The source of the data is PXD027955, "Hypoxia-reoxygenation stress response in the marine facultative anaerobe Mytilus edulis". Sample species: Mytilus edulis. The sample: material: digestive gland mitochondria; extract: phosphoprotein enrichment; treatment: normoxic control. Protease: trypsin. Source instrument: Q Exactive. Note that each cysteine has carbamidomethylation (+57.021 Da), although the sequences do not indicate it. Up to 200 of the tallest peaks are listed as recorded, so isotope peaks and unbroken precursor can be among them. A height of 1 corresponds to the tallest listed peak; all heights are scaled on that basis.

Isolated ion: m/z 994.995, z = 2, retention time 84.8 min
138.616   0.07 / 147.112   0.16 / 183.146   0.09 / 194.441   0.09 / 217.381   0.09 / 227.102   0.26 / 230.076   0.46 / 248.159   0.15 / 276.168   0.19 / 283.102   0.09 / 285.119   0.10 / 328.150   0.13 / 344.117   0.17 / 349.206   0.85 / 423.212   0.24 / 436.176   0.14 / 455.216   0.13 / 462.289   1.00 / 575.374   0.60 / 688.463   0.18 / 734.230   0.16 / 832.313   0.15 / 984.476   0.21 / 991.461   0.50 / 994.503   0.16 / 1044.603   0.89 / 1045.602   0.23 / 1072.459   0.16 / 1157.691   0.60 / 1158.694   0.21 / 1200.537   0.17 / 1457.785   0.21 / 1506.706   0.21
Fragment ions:
- y1 +K, 147.112
- y2 +T, 248.159
- y3 +T, 349.206
- y4 +I, 462.289
- y5 +I, 575.374
- y6 +L, 688.463
- y10, 1044.603
- y11 +L, 1157.691
- y14 +GNE, 1457.785
- b2 +ND, 230.076
- b3 +N, 344.117
- b8, 832.313
- y10 isotope, 1045.602
- y11 isotope, 1158.694
Call: NDNTSGNELGNNALIITTK
How sure: almost certain
Modified residues: none | Elemental formula: C81H137N25O33 | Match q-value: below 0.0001